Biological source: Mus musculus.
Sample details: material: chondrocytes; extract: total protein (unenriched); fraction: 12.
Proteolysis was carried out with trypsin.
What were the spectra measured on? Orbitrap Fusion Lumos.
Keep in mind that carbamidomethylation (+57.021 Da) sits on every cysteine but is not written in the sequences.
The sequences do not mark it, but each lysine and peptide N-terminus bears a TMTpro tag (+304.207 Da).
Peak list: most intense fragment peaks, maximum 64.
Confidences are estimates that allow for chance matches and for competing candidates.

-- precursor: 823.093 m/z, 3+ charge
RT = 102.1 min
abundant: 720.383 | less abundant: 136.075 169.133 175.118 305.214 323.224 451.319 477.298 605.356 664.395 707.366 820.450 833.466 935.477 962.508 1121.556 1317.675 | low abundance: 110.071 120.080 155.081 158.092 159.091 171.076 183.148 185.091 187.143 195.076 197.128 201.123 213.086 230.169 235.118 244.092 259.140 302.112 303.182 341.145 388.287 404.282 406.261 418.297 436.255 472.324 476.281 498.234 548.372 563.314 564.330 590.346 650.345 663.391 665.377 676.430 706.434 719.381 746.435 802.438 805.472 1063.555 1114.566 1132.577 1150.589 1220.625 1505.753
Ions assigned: y1 175.118; y4 476.281; y5 563.314; y6 650.345; y7 707.366; y8 820.450; y9 935.477; y10 1121.556; y11 1220.625; y12 1317.675; y14 1505.753; b1 406.261; b2 477.298; b3 605.356; b4 720.383; b5 833.466; b6 962.508; b7 1063.555; b8 1150.589; y1-NH3 158.092; y2-NH3 259.140; y8-H2O 802.438; b8-H2O 1132.577; a5 805.472; int PV-CO 169.133; int SP 185.091; int PV 197.128; int SL 201.123; int QD 244.092; int WD 302.112; int PVWD 498.234; Imm-W 159.091; cleaved tag 305.214
Match: TAQDLETSPVWDLGSSSLTR [high]
Mods: only the fixed ones; Chemical formula: C100[13C]7H172N26[15N]2O38; Calculated monoisotopic mass: 2466.2563 Da; Backbone bonds with an ion: 17 of 19; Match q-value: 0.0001; Protein match: Protein transport protein Sec16A (Sec16a, E9QAT4); Position in protein: 2079-2098; Protein's organism: Mus musculus; Residues whose order the peaks leave open: S17-T19